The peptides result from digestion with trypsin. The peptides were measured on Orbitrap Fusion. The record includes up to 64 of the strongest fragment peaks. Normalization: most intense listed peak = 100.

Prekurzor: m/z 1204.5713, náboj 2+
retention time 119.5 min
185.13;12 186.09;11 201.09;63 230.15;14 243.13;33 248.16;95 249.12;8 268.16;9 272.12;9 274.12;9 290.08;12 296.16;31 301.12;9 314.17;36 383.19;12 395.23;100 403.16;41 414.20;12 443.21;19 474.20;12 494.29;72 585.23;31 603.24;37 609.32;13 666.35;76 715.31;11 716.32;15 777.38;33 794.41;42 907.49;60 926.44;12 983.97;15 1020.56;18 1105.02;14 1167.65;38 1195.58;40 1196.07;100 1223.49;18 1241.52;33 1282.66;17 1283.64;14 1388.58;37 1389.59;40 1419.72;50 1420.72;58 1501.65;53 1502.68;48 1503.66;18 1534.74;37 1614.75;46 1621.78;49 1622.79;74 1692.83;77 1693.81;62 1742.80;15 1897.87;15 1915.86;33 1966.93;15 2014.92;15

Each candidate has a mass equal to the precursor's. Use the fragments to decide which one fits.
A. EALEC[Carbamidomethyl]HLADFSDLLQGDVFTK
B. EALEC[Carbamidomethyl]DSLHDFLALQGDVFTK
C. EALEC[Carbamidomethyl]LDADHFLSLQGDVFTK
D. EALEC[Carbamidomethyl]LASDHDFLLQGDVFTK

Chosen: D (EALEC[Carbamidomethyl]LASDHDFLLQGDVFTK). The counts of b and y ions that match are 16 for A, 14 for B, 16 for C and 24 for D.

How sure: 0.99
Fragment annotation:
  185.13 internal AL
  186.09 internal QG
  201.09 b2+
  230.15 y2-H2O+
  243.13 internal LE
  248.16 y2+
  249.12 internal FT
  272.12 internal GDV
  274.12 internal C[Carbamidomethyl]L
  290.08 internal EC[Carbamidomethyl]
  296.16 b3-H2O+
  301.12 internal QGD
  314.17 b3+
  395.23 y3+
  403.16 internal LEC[Carbamidomethyl]
  414.20 internal LQGD
  443.21 b4+
  494.29 y4+
  585.23 b5-H2O+
  603.24 b5+
  609.32 y5+
  666.35 y6+
  716.32 b6+
  777.38 y7-NH3+
  794.41 y7+
  907.49 y8+
  1020.56 y9+
  1167.65 y10+
  1195.58 prec-H2O++
  1196.07 prec-NH3++
  1223.49 b11-H2O+
  1241.52 b11+
  1282.66 y11+
  1388.58 b12+
  1389.59 b12+ iso1
  1419.72 y12+
  1420.72 y12+ iso1
  1501.65 b13+
  1534.74 y13+
  1614.75 b14+
  1621.78 y14+
  1622.79 y14+ iso1
  1692.83 y15+
  1742.80 b15+